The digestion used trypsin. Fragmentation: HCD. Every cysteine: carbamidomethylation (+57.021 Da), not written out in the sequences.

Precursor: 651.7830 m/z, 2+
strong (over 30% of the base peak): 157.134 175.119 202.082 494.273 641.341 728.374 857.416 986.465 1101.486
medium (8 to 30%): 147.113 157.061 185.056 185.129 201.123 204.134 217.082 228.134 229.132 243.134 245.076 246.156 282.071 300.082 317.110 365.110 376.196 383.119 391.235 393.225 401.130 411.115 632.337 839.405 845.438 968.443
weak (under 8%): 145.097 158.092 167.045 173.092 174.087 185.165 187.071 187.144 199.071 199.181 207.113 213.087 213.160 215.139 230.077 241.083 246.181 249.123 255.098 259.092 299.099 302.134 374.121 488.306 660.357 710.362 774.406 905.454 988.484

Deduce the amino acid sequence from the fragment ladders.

The 2+ precursor at m/z 651.7830 corresponds to a neutral mass of 1301.551 Da.

y ladder (C-terminus first), start = water + proton (19.018):
y1 175.119: +156.101 = R
y2 246.156: +71.037 = A
y3 393.225: +147.069 = F
y4 494.273: +101.048 = T
y5 641.341: +147.068 = F
y6 728.374: +87.033 = S
y7 857.416: +129.042 = E
y8 986.465: +129.049 = E
y9 1101.486: +115.021 = D
From the last y ion to the intact peptide (MH+): 201.07 = perhaps N + S (order unknown)

Reading from the N-terminal end, the b series starts at a proton (1.007):
b2 202.082: +201.075 = perhaps N + S (order unknown)
b3 317.110: +115.028 = D

So far the sequence reads [gap 201.075]DEESFTFAR, with masses in place of the unread parts.

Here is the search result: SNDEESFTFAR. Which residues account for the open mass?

SN accounts for the 201.075 gap (calc. 201.075).
Total: 1301.552 Da calculated, 1301.551 Da from the precursor.

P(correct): 0.99
Fragment ions:
* 175.119 = y1
* 246.156 = y2
* 393.225 = y3
* 494.273 = y4
* 641.341 = y5
* 728.374 = y6
* 857.416 = y7
* 986.465 = y8
* 1101.486 = y9
* 202.082 = b2
* 317.110 = b3
* 158.092 = y1-NH3
* 229.132 = y2-NH3
* 376.196 = y3-NH3
* 710.362 = y6-H2O
* 839.405 = y7-H2O
* 968.443 = y8-H2O
* 185.056 = b2-NH3
* 299.099 = b3-H2O
* 300.082 = b3-NH3
* 174.087 = a2
* 199.071 = int(ES-H2O)
* 217.082 = int(ES)
* 230.077 = int(ND)
* 241.083 = int(EE-H2O)
* 245.076 = int(DE)
* 249.123 = int(FT)
* 259.092 = int(EE)
* 374.121 = int(DEE)